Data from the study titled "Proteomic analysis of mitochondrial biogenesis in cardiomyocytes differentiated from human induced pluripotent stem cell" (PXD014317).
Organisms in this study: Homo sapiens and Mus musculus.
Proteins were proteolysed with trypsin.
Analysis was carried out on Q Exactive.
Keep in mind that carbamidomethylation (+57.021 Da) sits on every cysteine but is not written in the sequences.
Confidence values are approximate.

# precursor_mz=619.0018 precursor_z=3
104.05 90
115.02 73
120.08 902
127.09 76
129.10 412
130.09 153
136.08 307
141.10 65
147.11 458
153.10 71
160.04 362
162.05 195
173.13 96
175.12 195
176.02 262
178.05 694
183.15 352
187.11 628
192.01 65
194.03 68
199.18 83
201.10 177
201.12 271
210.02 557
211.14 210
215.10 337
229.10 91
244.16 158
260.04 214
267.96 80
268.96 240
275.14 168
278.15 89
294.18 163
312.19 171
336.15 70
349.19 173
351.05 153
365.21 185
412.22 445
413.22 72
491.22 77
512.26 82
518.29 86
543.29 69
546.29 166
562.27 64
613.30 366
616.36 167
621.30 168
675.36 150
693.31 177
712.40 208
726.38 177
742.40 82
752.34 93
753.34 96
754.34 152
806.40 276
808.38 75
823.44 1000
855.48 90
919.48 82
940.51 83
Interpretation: MLLM[+15.9949]MGLLLPLTYAMK
Estimated probability: 50%
Alternative assignments: MLLMM[+15.9949]GLLLPLTYAMK (prob. 35%); M[+15.9949]LLMMGLLLPLTYAMK (prob. 10%)
The fragments leave the site open.
Protein: Cytochrome c1, heme protein, mitochondrial (Cyc1, Q9D0M3); Protein's organism: Mus musculus; Observed mass: 1853.984 Da
Interpreted peaks under the best match: 147.11: y_1; 278.15: y_2; 349.19: y_3; 512.26: y_4; 613.30: y_5; 726.38: y_6; 823.44: y_7; 412.22: y_7^2+; 693.31: b_6; 806.40: b_7; 919.48: b_8; 129.10: y_1-H2O; 130.09: y_1-NH3; 742.40: b_7-CH4SO; 855.48: b_8-CH4SO; 294.18: internal PLT-H2O; 312.19: internal PLT; 336.15: internal TYA; 546.29: internal PLTYA; 104.05: M immonium; 136.08: Y immonium